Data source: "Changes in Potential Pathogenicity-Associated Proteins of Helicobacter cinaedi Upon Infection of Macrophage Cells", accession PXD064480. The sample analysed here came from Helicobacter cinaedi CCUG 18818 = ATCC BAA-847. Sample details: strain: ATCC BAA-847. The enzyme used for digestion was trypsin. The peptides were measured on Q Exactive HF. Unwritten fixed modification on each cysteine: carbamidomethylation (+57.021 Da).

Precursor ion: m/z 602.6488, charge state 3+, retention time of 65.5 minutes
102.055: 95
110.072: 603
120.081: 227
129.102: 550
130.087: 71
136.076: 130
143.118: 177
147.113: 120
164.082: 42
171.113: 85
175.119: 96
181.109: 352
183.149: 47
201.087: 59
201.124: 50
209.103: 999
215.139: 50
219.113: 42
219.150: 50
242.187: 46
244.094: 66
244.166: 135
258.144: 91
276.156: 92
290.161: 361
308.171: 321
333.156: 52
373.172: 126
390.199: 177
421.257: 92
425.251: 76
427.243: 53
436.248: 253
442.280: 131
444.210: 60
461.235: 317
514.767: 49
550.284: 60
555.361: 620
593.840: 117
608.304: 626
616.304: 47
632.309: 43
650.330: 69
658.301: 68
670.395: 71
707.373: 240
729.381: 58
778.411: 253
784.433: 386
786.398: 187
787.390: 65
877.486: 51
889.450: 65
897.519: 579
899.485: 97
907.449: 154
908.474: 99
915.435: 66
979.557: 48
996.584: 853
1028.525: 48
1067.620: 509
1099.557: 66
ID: IKKDEN[+0.9840]GLEAVFANEK, probability 0.80; alternatively anything else, probability 0.20
Measured neutral mass: 1804.925 Da
Peaks accounted for: 147.113 [y1]; 276.156 [y2]; 390.199 [y3]; 461.235 [y4]; 608.304 [y5]; 707.373 [y6]; 778.411 [y7]; 907.449 [y8]; 242.187 [b2]; 729.381 [b6]; 786.398 [b7]; 899.485 [b8]; 1028.525 [b9]; 514.767 [b9++]; 1099.557 [b10]; 550.284 [b10++]; 129.102 [y1-H2O]; 130.087 [y1-NH3]; 258.144 [y2-H2O]; 373.172 [y3-NH3]; 444.210 [y4-NH3]; 889.450 [y8-H2O]; 333.156 [internal FAN]; 102.055 [E immonium]; 120.081 [F immonium]